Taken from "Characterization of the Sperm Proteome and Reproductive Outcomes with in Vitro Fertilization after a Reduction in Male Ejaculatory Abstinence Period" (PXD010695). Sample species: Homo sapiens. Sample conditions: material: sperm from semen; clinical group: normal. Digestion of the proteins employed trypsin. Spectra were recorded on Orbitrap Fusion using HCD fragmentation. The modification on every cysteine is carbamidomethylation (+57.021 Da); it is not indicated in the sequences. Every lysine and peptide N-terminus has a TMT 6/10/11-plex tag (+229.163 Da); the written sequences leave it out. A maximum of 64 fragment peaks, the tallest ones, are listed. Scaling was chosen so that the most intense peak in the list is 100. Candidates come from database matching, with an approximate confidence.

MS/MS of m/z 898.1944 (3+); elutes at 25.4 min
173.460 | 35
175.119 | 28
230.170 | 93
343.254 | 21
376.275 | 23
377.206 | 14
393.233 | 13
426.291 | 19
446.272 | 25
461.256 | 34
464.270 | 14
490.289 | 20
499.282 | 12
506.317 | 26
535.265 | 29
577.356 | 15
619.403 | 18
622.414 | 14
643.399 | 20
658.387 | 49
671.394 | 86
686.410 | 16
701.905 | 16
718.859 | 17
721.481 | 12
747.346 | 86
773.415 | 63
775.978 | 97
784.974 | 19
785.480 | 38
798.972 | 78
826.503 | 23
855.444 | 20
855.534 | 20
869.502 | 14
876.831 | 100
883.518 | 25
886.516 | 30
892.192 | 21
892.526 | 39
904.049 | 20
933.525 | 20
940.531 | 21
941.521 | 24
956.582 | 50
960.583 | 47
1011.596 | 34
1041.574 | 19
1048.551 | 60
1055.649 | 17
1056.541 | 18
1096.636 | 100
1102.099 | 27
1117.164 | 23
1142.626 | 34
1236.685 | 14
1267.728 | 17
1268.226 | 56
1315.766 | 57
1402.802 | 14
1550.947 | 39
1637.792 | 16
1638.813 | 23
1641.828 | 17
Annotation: y1 175.119, y4 446.272, y7 773.415, y10 1096.636, y12 1550.947, y12++ 775.978, y13++ 826.503, y17++ 1011.596, b3 461.256, b5 671.394, b8 940.531, b9 1041.574, b10 1142.626, b12++ 798.972, b14++ 904.049, b15++ 960.583, a5 643.399, parent-H2O+++ 892.192, parent-NH3+++ 892.526, tag ion 230.170
Rank 1: GSSPLPTATTPKPLIPTEASIR
Confidence: 99%
Alternative assignments: n/a
PTMs: only the fixed ones; Chemical formula: C115[13C]8H208N28[15N]2O36; Calculated mass: 2691.5577 Da; Error: +1.4 ppm; Share of listed intensity explained: 44%; Cleavages seen: 10 of 21; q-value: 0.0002; From protein: Protein misato homolog 1 (MSTO1, Q9BUK6); Location: 141-162; Species: Homo sapiens